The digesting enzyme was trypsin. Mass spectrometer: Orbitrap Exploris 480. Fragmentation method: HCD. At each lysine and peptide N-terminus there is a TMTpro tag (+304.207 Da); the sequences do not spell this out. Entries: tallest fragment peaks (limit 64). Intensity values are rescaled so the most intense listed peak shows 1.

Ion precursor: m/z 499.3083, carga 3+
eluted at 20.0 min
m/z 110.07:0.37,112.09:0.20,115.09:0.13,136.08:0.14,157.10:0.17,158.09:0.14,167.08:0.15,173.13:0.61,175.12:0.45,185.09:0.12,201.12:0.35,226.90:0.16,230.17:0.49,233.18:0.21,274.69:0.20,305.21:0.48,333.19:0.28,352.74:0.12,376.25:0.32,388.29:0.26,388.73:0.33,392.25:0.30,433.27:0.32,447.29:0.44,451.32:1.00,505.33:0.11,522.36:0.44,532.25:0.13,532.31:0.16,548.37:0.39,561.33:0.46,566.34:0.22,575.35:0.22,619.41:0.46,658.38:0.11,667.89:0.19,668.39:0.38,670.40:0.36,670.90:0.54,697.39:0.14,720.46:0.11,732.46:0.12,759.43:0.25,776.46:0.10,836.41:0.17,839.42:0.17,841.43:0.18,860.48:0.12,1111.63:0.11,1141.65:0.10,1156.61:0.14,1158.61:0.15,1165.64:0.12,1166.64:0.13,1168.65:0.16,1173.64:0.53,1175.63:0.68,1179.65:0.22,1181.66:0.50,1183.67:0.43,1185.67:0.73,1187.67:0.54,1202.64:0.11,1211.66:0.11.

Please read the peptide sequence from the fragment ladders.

Precursor m/z 499.3083 at 3+ works out to 1494.903 Da neutral mass.

With water plus a proton (19.018) as the starting point, the y ladder from the C-terminus reads:
y1 451.32: +432.30 = K(+304.21)
y2 522.36: +71.04 = A
y3 619.41: +97.05 = P
y4 720.46: +101.05 = T
From the last y ion to the whole peptide (MH+): 775.45 = a gap, left open

b series, N-terminal end first, starting from the mass of a proton (1.007):
b1 392.25: +391.24 = S with the terminal +304.21
b2 505.33: +113.08 = L/I
b4 776.46: +271.13 = possibly D + R

From these steps alone: SL[271.13 Da]TPAK. Any L could be I.

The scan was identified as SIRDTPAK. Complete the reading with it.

RD accounts for the 271.13 gap (calc. 271.128).
Its calculated mass is 1494.902 Da, and the precursor gives 1494.903.

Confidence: very high
Annotation:
  112.09 imm. R-NH3
  305.21 intact tag
  388.73 b4^2
  392.25 b1
  451.32 y1
  505.33 b2
  522.36 y2
  619.41 y3
  720.46 y4
  759.43 b4-NH3
  776.46 b4
  860.48 b5-NH3